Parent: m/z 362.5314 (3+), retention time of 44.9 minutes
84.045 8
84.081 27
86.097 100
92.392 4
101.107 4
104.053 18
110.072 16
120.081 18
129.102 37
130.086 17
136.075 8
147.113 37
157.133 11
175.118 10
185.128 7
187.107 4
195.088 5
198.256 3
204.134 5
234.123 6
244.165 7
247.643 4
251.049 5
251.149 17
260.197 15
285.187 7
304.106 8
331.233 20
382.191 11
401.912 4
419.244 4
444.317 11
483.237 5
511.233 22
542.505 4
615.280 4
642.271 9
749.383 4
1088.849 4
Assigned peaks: y(1) +K (147.113), y(2) +L (260.197), y(3) +A (331.233), y(4) +I (444.317), b(2) +LH (251.149), b(3) +M (382.191), b(4) +E (511.233), b(5) +M (642.271), y(1)-H2O (129.102), y(1)-NH3 (130.086), a(4) (483.237), int. IA-CO (157.133), int. IA (185.128), immonium E-H2O (84.045), immonium K-NH3 (84.081), immonium L/I (86.097), immonium K (101.107), immonium M (104.053), immonium H (110.072)
Interpretation: LHMEMIALK
Est. probability: 0.99
Modifications: none; Elemental formula: C48H84N12O12S2; Mass error: -4.5 ppm; Intensity explained: 77%; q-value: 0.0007

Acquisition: The specimen is from Maribacter sp. MAR_2009_72. The sample: strain: MAR_2009_72 (DSM 29384); material: cells; medium: HaHa_100V with 0.3 g/L casamino acids; treatment: galactose; dose: 2 g/L; time: harvest at OD600 0.25. Enzyme used for proteolysis: trypsin. Run on Q Exactive HF, fragmented with HCD.